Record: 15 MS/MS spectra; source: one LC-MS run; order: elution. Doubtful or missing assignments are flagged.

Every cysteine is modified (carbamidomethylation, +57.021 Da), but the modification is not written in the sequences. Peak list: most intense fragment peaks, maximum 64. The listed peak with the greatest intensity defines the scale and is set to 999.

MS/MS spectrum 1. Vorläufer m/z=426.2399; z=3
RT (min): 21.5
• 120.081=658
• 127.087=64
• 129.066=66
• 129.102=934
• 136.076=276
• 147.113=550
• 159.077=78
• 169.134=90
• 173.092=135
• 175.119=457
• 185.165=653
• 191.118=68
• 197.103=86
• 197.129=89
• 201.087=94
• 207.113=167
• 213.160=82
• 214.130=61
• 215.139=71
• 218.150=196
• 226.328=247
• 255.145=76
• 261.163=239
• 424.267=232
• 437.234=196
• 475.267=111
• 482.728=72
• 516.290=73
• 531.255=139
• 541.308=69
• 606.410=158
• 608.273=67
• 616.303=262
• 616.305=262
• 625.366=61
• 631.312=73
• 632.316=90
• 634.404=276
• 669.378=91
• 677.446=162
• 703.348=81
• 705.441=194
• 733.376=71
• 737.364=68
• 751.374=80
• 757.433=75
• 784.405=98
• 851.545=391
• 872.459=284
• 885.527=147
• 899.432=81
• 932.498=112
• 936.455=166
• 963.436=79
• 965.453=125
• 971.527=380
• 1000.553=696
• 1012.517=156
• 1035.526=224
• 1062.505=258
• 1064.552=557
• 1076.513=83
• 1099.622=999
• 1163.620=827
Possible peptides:
- LVDRLETM[+15.9949]RK (90%)
Chemical formula: C53H97N17O17S; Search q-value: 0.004; Organism: Rattus norvegicus
Fragment matches:
| m/z | ion |
|---|---|
| 147.11 | y1 |
| 475.27 | y7 2+ |
| 1064.55 | y8 |
| 1163.62 | y9 |
| 213.16 | b2 |
| 129.10 | y1-H2O |
| 885.53 | y7-CH4SO |
| 932.50 | y7-NH3 |
| 1000.55 | y8-CH4SO |
| 1099.62 | y9-CH4SO |
| 185.17 | a2 |

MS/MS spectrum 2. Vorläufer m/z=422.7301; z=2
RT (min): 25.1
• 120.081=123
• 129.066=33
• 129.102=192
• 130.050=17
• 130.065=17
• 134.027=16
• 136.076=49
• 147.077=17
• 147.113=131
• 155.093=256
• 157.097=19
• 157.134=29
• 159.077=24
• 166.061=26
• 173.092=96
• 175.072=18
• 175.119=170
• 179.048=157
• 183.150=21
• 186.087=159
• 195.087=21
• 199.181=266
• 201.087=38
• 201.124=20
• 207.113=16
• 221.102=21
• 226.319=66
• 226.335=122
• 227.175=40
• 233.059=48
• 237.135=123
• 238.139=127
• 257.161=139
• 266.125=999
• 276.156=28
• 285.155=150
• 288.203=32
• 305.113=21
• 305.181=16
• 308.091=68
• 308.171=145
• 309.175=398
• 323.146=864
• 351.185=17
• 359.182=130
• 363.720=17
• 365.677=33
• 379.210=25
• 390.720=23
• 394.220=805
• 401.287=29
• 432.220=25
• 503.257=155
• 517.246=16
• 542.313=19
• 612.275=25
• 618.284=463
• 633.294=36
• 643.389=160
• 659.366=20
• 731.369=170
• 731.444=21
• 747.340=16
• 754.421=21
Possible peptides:
- LLDAQER (98%)
Chemical formula: C35H61N11O13; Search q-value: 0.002; Organism: Rattus norvegicus
Fragment matches:
| m/z | ion |
|---|---|
| 175.12 | y1 |
| 432.22 | y3 |
| 503.26 | y4 |
| 618.28 | y5 |
| 731.37 | y6 |
| 227.18 | b2 |
| 199.18 | a2 |

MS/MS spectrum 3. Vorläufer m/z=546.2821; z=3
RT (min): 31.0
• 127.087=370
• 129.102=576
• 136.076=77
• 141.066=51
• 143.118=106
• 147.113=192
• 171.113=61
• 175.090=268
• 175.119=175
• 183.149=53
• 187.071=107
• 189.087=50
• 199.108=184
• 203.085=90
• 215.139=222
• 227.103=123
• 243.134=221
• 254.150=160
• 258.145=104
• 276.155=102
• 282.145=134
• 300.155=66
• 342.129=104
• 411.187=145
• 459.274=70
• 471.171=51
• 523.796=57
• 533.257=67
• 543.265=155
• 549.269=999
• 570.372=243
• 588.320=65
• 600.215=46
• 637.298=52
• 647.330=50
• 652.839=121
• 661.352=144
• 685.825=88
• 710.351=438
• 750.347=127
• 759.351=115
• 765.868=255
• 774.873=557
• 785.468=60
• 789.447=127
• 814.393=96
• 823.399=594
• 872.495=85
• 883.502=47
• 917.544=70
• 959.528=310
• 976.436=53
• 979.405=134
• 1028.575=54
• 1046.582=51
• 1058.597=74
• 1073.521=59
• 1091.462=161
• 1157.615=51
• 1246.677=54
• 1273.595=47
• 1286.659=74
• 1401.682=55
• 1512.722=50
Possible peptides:
- AMSTTSVSSSQPGKLR (99%)
Chemical formula: C66H117N21O25S; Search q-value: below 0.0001; Organism: Rattus norvegicus
Fragment matches:
| m/z | ion |
|---|---|
| 175.12 | y1 |
| 570.37 | y5 |
| 785.47 | y7 |
| 872.50 | y8 |
| 959.53 | y9 |
| 1058.60 | y10 |
| 1246.68 | y12 |
| 203.09 | b2 |
| 175.09 | a2 |

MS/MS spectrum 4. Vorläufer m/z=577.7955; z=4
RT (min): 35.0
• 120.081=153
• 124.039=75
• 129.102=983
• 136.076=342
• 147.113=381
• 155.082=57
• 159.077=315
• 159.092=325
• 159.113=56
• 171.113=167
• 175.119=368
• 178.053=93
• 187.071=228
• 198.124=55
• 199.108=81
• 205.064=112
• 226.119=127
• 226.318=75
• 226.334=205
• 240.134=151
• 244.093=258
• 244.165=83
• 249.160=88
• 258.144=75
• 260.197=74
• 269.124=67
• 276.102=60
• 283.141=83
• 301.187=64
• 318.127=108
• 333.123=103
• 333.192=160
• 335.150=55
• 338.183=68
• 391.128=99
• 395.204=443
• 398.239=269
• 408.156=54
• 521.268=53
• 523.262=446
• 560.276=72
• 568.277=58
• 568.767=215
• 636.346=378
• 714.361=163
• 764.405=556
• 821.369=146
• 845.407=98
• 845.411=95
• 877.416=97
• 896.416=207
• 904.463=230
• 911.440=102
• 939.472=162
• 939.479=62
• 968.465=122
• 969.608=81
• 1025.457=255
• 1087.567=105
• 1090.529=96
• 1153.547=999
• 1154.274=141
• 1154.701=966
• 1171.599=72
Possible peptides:
- TPPQRPAPQGGPGQPQGMQPPGK (90%)
Chemical formula: C99H158N32O30S; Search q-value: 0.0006; Organism: Rattus norvegicus
Fragment matches:
| m/z | ion |
|---|---|
| 147.11 | y1 |
| 301.19 | y3 |
| 398.24 | y4 |
| 714.36 | y7 |
| 939.47 | y9 |
| 199.11 | b2 |
| 1087.57 | b11 |
| 129.10 | y1-H2O |
| 171.11 | a2 |
Another precursor seems to contribute: DAGM[+15.9949]QLQGYR, 2+, precursor 577.77. Ions: y1 175.12, b2 187.07, b3 244.09, y2 338.18, b4 391.13, y3 395.20, y4 523.26, y5 636.35, y6 764.41, y7 911.44, y8 968.47

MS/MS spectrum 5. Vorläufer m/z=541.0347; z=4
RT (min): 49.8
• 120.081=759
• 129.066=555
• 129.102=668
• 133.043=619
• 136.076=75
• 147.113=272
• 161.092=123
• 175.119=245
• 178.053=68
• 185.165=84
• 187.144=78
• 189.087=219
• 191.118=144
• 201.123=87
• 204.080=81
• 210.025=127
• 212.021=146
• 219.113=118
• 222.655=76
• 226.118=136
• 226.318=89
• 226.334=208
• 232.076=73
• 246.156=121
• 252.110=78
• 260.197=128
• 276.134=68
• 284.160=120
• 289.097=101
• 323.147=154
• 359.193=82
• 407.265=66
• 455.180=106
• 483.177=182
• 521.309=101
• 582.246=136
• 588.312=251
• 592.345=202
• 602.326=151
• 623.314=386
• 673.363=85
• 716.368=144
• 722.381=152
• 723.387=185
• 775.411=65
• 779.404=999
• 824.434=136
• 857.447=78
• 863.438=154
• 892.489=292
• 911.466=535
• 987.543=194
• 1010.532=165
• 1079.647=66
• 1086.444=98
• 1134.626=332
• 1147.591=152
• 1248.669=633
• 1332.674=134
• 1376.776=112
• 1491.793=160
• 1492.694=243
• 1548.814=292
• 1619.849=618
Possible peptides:
- KGVKYEAPQTTDGLAGALDAR (60%)
Fragment matches:
| m/z | ion |
|---|---|
| 175.12 | y1 |
| 246.16 | y2 |
| 602.33 | y6 |
| 673.36 | y7 |
| 136.08 | imm Y |
Another precursor seems to contribute: GACANHVSTMANFLK, 3+, precursor 540.92. Ions: b2 129.07, y1 147.11, y2 260.20, b3 289.10, y3 407.27, y4 521.31, y5 592.35, y6 723.39, y7 824.43, y8 911.47, y9 1010.53, y10 1147.59, y12 1332.67, y13 1492.69

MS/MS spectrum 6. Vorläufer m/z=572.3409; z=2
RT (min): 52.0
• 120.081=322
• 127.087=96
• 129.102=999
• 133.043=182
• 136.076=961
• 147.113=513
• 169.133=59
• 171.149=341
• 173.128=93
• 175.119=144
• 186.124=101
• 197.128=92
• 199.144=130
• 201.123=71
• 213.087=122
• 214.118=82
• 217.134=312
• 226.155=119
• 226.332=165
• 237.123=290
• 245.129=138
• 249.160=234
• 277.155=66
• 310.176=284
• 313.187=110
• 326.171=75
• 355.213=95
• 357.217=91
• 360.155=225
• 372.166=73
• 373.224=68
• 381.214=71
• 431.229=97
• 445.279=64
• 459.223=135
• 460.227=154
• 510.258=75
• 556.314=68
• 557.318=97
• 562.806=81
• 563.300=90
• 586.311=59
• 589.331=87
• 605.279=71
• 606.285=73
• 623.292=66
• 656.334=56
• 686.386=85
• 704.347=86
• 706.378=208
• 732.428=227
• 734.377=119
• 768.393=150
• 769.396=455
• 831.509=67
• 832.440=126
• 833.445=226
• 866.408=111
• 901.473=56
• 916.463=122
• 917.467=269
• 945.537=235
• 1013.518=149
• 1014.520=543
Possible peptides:
- VVNVSSLQGLK (99%)
Chemical formula: C50H90N14O16; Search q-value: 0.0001; Organism: Rattus norvegicus
Fragment matches:
| m/z | ion |
|---|---|
| 147.11 | y1 |
| 445.28 | y4 |
| 732.43 | y7 |
| 945.54 | y9 |
| 199.14 | b2 |
| 313.19 | b3 |
| 129.10 | y1-H2O |
| 171.15 | a2 |

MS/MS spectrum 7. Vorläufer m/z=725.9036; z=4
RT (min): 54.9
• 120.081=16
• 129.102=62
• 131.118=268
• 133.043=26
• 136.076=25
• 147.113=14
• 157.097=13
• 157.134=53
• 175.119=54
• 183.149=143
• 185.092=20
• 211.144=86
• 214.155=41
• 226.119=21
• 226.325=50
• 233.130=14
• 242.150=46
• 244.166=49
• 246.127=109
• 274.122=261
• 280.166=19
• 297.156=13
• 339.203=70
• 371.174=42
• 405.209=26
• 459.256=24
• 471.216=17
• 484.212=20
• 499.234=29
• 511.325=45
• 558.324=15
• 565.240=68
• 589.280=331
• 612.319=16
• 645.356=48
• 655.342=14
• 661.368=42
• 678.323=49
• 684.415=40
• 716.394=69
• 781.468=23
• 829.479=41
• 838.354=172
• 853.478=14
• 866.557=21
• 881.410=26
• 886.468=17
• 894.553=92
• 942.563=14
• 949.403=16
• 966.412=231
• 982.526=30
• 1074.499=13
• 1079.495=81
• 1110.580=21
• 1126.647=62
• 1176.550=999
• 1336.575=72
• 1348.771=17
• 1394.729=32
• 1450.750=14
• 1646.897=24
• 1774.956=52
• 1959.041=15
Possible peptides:
- KRATVQPLPQATGPSNQPSLLASVSQPK (90%)
Chemical formula: C126H214N38O40; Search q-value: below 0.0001
Fragment matches:
| m/z | ion |
|---|---|
| 147.11 | y1 |
| 244.17 | y2 |
| 459.26 | y4 |
| 558.32 | y5 |
| 645.36 | y6 |
| 716.39 | y7 |
| 829.48 | y8 |
| 942.56 | y9 |
| 1126.65 | y11 |
| 684.42 | b6 |
| 781.47 | b7 |
| 894.55 | b8 |
| 1348.77 | b13 |
| 1646.90 | b16 |
| 1774.96 | b17 |
| 1959.04 | b19 |
| 129.10 | y1-H2O |
| 866.56 | a8 |

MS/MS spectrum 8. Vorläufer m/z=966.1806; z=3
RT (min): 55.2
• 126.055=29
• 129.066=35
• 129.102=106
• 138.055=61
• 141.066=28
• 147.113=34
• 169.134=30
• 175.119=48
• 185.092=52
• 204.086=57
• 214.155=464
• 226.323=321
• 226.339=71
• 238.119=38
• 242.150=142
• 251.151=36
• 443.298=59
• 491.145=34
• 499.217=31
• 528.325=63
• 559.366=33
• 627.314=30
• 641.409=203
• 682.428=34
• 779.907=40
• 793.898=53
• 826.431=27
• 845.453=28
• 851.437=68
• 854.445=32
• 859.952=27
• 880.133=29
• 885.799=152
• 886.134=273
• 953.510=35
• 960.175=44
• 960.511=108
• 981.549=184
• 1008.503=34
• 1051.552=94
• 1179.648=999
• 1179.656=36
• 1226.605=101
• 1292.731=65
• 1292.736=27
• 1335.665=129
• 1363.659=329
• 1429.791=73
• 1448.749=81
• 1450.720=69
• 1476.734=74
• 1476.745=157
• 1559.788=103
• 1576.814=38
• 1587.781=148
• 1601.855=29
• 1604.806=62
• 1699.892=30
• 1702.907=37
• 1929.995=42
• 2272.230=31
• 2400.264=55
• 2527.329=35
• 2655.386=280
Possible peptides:
- QLPSAGADKNLVTGDHIPTPQDLPQRK (90%)
Chemical formula: C125H206N38O41; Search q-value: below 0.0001; Organism: Rattus norvegicus
Fragment matches:
| m/z | ion |
|---|---|
| 147.11 | y1 |
| 528.33 | y4 |
| 641.41 | y5 |
| 981.55 | y8 |
| 1179.65 | y10 |
| 1292.73 | y11 |
| 1429.79 | y12 |
| 2400.26 | y22 |
| 2655.39 | y25 |
| 885.80 | y25 3+ |
| 242.15 | b2 |
| 1604.81 | b16 |
| 129.10 | y1-H2O |
| 1450.72 | b15-NH3 |
| 1587.78 | b16-NH3 |
| 793.90 | b16-H2O 2+ |
| 214.16 | a2 |
| 1576.81 | a16 |
| 960.18 | prec-H2O 3+ |
| 960.51 | prec-NH3 3+ |
| 129.07 | int(AG) |
| 185.09 | int(PS) |
| 251.15 | int(HI) |
| 499.22 | int(PSAGAD) |
| 886.13 | y25 3+ 13C |

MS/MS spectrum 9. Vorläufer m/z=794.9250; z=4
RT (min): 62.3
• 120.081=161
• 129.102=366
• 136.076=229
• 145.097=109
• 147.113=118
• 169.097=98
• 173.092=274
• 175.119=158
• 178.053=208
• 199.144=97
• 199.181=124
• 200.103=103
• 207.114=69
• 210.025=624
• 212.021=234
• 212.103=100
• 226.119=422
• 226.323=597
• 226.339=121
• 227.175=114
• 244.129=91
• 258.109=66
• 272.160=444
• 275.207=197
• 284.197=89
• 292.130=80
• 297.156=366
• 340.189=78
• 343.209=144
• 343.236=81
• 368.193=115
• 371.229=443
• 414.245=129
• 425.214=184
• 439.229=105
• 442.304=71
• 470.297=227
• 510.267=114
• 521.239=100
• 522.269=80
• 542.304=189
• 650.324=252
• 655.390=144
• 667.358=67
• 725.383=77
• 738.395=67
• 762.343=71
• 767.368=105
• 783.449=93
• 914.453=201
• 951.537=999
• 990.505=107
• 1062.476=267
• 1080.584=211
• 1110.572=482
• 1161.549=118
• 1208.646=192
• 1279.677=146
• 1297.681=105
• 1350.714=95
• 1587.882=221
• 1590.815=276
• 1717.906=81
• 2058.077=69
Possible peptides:
- TAVVVPQPQAQPATAPQAAAAQEPAQIQAPAR (99%)
Chemical formula: C138H226N42O44; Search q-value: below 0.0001; Organism: Rattus norvegicus
Fragment matches:
| m/z | ion |
|---|---|
| 175.12 | y1 |
| 343.21 | y3 |
| 414.25 | y4 |
| 542.30 | y5 |
| 655.39 | y6 |
| 783.45 | y7 |
| 951.54 | y9 |
| 1080.58 | y10 |
| 1208.65 | y11 |
| 1279.68 | y12 |
| 1350.71 | y13 |
| 1717.91 | y17 |
| 2058.08 | y21 |
| 173.09 | b2 |
| 272.16 | b3 |
| 371.23 | b4 |
| 470.30 | b5 |
| 145.10 | a2 |
| 343.24 | a4 |
| 442.30 | a5 |
| 226.12 | int(ATA-H2O) |
| 244.13 | int(ATA) |
| 297.16 | int(PQA) |
| 368.19 | int(AQPA) |
| 425.21 | int(QPQA) |
| 439.23 | int(PQAAA) |
| 510.27 | int(PQAAAA) |
| 522.27 | int(PQPQA) |
| 650.32 | int(PQPQAQ) |

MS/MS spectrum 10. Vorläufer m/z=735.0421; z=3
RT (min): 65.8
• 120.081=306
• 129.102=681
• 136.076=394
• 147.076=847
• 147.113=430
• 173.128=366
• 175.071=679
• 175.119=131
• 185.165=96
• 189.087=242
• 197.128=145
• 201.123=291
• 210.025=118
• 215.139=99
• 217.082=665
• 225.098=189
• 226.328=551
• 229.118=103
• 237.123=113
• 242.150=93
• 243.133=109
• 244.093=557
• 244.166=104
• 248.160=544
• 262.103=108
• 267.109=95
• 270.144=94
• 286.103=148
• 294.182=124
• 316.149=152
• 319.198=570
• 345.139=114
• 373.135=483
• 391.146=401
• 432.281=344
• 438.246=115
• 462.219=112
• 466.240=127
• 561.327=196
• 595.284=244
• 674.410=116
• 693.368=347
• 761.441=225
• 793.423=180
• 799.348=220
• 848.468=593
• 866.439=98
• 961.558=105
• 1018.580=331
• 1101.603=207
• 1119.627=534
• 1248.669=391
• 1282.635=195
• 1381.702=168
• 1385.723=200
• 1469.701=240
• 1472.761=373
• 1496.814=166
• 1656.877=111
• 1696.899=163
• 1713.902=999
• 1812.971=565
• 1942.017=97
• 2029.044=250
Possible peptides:
- SSSEVGALSHETGLSSLEIATK (99%)
Chemical formula: C92H155N25O37; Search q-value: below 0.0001; Organism: Rattus norvegicus
Fragment matches:
| m/z | ion |
|---|---|
| 147.11 | y1 |
| 248.16 | y2 |
| 319.20 | y3 |
| 432.28 | y4 |
| 561.33 | y5 |
| 674.41 | y6 |
| 761.44 | y7 |
| 848.47 | y8 |
| 961.56 | y9 |
| 1018.58 | y10 |
| 1119.63 | y11 |
| 1248.67 | y12 |
| 1385.72 | y13 |
| 693.37 | y13 2+ |
| 1472.76 | y14 |
| 793.42 | y15 2+ |
| 1656.88 | y16 |
| 1713.90 | y17 |
| 1812.97 | y18 |
| 1942.02 | y19 |
| 2029.04 | y20 |
| 175.07 | b2 |
| 262.10 | b3 |
| 391.15 | b4 |
| 129.10 | y1-H2O |
| 244.09 | b3-H2O |
| 373.14 | b4-H2O |
| 147.08 | a2 |
| 173.13 | int(LS-CO) |
| 189.09 | int(SE-CO) |
| 201.12 | int(LS) |
| 215.14 | int(LE-CO) |
| 217.08 | int(SE) |
| 225.10 | int(SH) |
| 229.12 | int(EV) |
| 242.15 | int(GAL) |
| 243.13 | int(LE) |
| 267.11 | int(HE) |
| 316.15 | int(SEV) |

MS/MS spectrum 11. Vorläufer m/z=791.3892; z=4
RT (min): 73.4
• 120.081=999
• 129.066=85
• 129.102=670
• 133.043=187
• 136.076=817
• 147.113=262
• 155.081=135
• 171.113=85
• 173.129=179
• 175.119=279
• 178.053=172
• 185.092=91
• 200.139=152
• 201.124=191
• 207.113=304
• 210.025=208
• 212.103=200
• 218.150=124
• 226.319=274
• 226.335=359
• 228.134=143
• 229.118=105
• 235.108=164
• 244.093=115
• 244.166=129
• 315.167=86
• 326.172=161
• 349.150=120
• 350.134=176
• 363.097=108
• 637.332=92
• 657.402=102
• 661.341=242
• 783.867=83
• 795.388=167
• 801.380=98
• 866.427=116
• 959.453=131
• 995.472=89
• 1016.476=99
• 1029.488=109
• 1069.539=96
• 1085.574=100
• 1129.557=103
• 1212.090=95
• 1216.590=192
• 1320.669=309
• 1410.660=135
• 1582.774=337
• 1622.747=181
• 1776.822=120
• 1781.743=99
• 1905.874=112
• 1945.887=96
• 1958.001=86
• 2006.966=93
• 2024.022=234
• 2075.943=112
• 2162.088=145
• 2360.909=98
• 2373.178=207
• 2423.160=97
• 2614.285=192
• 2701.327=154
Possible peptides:
- FSNISPENHISLTNVVGHSLGCTWHSLR (90%)
Chemical formula: C138H212N42O42S; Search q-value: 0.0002; Organism: Rattus norvegicus
Fragment matches:
| m/z | ion |
|---|---|
| 175.12 | y1 |
| 959.45 | y7 |
| 1016.48 | y8 |
| 1129.56 | y9 |
| 1216.59 | y10 |
| 1410.66 | y12 |
| 2024.02 | y18 |
| 2614.29 | y23 |
| 2701.33 | y24 |
| 235.11 | b2 |
| 349.15 | b3 |
| 207.11 | a2 |
| 315.17 | int(SNI) |
| 120.08 | imm F |
| 133.04 | imm C(cam) |

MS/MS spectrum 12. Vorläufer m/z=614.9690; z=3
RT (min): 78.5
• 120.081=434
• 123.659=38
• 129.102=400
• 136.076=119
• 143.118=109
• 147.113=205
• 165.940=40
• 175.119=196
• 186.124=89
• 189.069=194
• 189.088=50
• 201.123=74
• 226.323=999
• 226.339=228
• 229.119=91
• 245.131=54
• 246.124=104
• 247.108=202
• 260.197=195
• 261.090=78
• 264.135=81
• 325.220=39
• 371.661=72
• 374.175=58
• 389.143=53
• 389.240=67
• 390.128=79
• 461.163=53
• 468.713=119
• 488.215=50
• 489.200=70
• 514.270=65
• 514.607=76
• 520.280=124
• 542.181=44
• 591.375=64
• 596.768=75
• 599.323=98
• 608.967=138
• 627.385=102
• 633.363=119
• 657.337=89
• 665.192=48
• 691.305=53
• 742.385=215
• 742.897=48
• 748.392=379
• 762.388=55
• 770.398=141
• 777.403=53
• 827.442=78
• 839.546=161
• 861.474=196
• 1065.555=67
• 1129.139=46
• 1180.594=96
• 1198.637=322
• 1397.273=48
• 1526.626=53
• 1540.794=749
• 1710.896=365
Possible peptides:
- QYDAGKDGFIDLMELK (99%)
Chemical formula: C82H127N19O27S; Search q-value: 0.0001; Organism: Rattus norvegicus
Fragment matches:
| m/z | ion |
|---|---|
| 147.11 | y1 |
| 260.20 | y2 |
| 389.24 | y3 |
| 520.28 | y4 |
| 633.36 | y5 |
| 748.39 | y6 |
| 861.47 | y7 |
| 1065.56 | y9 |
| 1180.59 | y10 |
| 129.10 | y1-H2O |
| 389.14 | b3-H2O |
| 390.13 | b3-NH3 |
| 461.16 | b4-NH3 |
| 596.77 | b11-H2O 2+ |
| 264.14 | a2 |
| 608.97 | prec-H2O 3+ |
| 374.18 | int(LME) |
| 489.20 | int(DLME) |
| 120.08 | imm F |
| 136.08 | imm Y |

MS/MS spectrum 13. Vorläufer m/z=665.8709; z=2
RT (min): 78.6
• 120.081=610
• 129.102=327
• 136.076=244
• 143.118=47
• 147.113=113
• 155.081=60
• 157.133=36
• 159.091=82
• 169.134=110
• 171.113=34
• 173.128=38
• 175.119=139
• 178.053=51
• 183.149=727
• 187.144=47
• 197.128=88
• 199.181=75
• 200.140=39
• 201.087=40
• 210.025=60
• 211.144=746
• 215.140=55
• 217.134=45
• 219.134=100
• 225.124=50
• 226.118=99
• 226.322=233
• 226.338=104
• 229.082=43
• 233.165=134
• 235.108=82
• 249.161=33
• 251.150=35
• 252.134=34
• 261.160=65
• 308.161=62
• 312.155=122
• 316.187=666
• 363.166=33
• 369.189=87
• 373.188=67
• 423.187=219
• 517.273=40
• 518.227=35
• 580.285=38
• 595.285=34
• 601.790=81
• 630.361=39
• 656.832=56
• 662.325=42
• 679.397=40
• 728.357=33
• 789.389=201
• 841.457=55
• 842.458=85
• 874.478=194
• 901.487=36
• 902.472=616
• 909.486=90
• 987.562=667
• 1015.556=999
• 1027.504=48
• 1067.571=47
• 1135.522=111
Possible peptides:
- RPDLYGSLLPLS (90%)
Chemical formula: C61H99N15O18; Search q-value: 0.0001; Organism: Rattus norvegicus
Fragment matches:
| m/z | ion |
|---|---|
| 219.13 | y2 |
| 316.19 | y3 |
| 369.19 | b3 |
| 789.39 | b7 |
| 902.47 | b8 |
| 1015.56 | b9 |
| 874.48 | a8 |
| 987.56 | a9 |
| 136.08 | imm Y |

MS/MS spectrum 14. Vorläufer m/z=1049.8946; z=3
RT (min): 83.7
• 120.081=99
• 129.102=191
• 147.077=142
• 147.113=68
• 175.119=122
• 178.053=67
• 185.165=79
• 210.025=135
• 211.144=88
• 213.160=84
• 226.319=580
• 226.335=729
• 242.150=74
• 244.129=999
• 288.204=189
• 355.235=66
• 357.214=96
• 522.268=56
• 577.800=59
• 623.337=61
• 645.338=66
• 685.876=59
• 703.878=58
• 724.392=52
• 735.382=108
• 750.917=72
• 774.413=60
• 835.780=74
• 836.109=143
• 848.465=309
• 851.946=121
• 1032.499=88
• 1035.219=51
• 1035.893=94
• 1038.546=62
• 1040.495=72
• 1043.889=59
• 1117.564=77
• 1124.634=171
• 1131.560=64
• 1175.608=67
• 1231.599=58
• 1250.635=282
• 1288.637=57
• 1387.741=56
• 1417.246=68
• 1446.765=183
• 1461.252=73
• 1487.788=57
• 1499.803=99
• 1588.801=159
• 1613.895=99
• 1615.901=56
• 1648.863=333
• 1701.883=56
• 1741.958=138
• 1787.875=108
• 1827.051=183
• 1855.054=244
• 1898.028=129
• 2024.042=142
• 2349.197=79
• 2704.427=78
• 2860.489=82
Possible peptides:
- VLTLSERPLDFLDLERPPPTPQSEEIR (90%)
Chemical formula: C140H227N37O45; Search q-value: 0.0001
Fragment matches:
| m/z | ion |
|---|---|
| 175.12 | y1 |
| 288.20 | y2 |
| 1250.64 | y11 |
| 703.88 | y12 2+ |
| 1648.86 | y14 |
| 2024.04 | y17 |
| 2349.20 | y20 |
| 213.16 | b2 |
| 1124.63 | b10 |
| 1499.80 | b13 |
| 1741.96 | b15 |
| 1898.03 | b16 |
| 2860.49 | b25 |
| 1117.56 | y19-H2O 2+ |
| 185.17 | a2 |
| 1043.89 | prec-H2O 3+ |
| 120.08 | imm F |
Another precursor seems to contribute: SRNITYLPAGQSVLLQLPQ, 2+, precursor 1049.59. Ions: y1 147.08, y2 244.13, y3 357.21, b6 735.38, b7 848.47, b13 1387.74, b15 1613.90, b17 1855.05

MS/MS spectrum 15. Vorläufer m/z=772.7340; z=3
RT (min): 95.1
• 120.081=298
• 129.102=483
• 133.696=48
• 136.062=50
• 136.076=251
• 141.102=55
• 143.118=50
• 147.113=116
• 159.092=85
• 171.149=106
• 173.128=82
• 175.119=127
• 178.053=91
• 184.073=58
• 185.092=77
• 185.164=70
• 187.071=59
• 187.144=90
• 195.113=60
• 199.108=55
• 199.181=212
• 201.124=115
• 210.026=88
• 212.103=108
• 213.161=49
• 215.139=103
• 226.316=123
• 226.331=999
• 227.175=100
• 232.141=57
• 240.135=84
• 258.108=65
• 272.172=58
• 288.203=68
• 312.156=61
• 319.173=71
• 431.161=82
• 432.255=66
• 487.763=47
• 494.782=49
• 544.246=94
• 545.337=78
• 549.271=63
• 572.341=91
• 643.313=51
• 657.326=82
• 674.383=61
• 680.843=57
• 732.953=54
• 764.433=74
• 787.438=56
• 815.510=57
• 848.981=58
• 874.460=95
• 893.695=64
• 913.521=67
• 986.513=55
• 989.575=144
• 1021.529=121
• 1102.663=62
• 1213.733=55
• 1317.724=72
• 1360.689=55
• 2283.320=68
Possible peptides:
- VVPM[+15.9949]ADIITPNQFEAELLSGR (90%)
Chemical formula: C102H166N26O33S; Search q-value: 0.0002
Fragment matches:
| m/z | ion |
|---|---|
| 175.12 | y1 |
| 232.14 | y2 |
| 319.17 | y3 |
| 432.26 | y4 |
| 545.34 | y5 |
| 674.38 | y6 |
| 874.46 | y8 |
| 1021.53 | y9 |
| 1360.69 | y12 |
| 680.84 | y12 2+ |
| 171.15 | a2 |
| 120.08 | imm F |

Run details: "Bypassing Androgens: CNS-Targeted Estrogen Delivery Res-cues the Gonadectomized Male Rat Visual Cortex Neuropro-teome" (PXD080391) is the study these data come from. Material from Rattus norvegicus was analysed. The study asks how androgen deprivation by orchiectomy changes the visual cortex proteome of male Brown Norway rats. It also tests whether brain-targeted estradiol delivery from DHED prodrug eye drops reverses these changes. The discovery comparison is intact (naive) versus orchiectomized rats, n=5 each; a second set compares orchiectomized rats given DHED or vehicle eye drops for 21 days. Sample conditions: strain: Brown Norway; material: visual cortex. The peptides come from proteins digested with trypsin. Instrument = Orbitrap Exploris 480.